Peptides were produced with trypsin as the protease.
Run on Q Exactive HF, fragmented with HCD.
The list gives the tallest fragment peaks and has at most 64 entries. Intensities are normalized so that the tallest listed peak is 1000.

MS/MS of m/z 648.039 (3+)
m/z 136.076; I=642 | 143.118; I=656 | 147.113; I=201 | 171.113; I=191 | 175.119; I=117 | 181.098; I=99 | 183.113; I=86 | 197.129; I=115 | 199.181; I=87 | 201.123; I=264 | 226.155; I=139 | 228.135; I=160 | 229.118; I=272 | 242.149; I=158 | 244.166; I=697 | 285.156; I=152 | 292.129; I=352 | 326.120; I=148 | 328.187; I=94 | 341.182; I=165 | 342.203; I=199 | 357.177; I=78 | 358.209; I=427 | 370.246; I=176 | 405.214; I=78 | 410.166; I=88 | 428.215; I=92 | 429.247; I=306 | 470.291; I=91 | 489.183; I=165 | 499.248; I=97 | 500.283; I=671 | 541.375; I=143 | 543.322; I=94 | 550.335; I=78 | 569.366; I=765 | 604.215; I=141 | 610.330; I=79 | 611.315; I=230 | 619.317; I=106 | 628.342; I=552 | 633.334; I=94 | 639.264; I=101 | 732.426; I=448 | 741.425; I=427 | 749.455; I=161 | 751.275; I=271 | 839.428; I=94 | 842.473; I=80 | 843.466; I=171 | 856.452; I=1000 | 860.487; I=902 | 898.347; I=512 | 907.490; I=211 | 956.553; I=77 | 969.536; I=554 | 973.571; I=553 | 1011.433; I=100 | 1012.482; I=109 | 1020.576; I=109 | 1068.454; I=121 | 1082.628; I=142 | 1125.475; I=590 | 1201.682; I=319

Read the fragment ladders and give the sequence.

The 3+ precursor ion, m/z 648.039, has neutral mass 1941.095 Da.

Series: y; read from: C-terminus; start: water plus a proton (19.018):
y1 147.113: +128.095 = K
y2 244.166: +97.053 = P
y3 358.209: +114.043 = N
y4 429.247: +71.038 = A
y5 500.283: +71.036 = A
y6 628.342: +128.059 = Q
y7 741.425: +113.083 = L/I
y8 856.452: +115.027 = D
y9 969.536: +113.084 = L/I
y10 1082.628: +113.092 = L/I
MH+ - last y ion: 859.47 = residues left unassigned

b series, reading in from the N-terminus, initial value a proton (1.007):
b 569.366: +568.359 = residues left unassigned
b 732.426: +163.060 = Y
b 860.487: +128.061 = Q
b 973.571: +113.084 = L/I
b 1201.682: +228.111 = a gap consistent with D + L/I, or E + V, or M + P

What the steps support is {568.359}YQLLDLQAANPK; they leave the rest open. Leu and Ile weigh the same, so both are written L.

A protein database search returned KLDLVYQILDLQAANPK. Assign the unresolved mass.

KLDLV accounts for the 568.359 gap (calc. 568.358).
Total: 1941.094 Da calculated, 1941.095 Da from the precursor.

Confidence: 0.99
Peak assignments: 136.076 immonium Y; 147.113 y1; 201.123 int LD-CO; 226.155 y2-H2O; 229.118 int LD; 242.149 int QI; 244.166 y2; 292.129 int YQ; 328.187 int DLV; 341.182 y3-NH3; 342.203 int LDL; 357.177 int DLQ; 358.209 y3; 405.214 int YQI; 428.215 int DLQA; 429.247 y4; 500.283 y5; 541.375 a5; 569.366 b5; 611.315 y6-NH3; 628.342 y6; 732.426 b6; 741.425 y7; 839.428 y8-NH3; 842.473 b7-H2O; 843.466 b7-NH3; 856.452 y8; 860.487 b7; 956.553 b8-NH3; 969.536 y9; 973.571 b8; 1082.628 y10; 1201.682 b10